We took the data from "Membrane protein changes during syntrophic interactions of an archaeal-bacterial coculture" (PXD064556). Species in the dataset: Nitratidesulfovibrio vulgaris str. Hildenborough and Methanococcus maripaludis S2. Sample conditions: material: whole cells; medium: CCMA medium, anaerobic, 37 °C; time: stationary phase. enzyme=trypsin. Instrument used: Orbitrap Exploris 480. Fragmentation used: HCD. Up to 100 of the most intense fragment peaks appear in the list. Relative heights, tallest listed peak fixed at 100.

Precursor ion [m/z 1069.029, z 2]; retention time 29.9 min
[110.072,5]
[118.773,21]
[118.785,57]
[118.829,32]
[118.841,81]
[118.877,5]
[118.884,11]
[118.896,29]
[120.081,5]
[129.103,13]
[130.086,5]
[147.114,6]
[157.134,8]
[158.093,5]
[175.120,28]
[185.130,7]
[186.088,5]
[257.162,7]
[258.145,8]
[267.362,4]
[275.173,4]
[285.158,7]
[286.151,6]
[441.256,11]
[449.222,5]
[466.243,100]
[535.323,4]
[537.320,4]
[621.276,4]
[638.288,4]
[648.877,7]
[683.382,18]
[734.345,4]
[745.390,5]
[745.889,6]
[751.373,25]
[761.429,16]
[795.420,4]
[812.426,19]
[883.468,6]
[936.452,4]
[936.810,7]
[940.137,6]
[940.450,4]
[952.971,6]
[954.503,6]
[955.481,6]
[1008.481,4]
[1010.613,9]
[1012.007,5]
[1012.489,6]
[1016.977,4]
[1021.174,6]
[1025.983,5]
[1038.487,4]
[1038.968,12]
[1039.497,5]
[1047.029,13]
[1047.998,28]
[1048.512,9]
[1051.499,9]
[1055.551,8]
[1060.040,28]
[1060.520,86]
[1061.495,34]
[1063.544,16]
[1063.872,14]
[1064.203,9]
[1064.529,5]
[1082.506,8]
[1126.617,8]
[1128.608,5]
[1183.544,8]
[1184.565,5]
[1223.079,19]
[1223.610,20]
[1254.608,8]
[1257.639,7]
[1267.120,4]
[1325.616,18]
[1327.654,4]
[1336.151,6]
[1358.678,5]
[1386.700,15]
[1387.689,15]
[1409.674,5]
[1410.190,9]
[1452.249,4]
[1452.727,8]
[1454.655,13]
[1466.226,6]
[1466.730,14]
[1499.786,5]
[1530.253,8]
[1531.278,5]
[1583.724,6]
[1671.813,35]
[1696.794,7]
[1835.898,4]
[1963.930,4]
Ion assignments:
175.12: y1
466.24: y3
638.29: y5
751.37: y6
1082.51: y9
1183.54: y10
1325.62: y12
1454.66: y13
1583.72: y14
1696.79: y15
1012.01: y18^2
186.09: b2
285.16: b3
441.26: b4
683.38: b6
812.43: b7
883.47: b8
954.50: b9
1055.55: b10
1257.64: b12
1671.81: b16
286.15: y2-17
449.22: y3-17
734.35: y6-17
537.32: b5-17
158.09: a2
257.16: a3
1060.52: p-17^2
Proposed peptides:
1) NAVRLEEAATAMELGDYQR (prob. 99%)
Modified residues: none; Matched intensity: 37%; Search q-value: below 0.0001; Taxon: Nitratidesulfovibrio vulgaris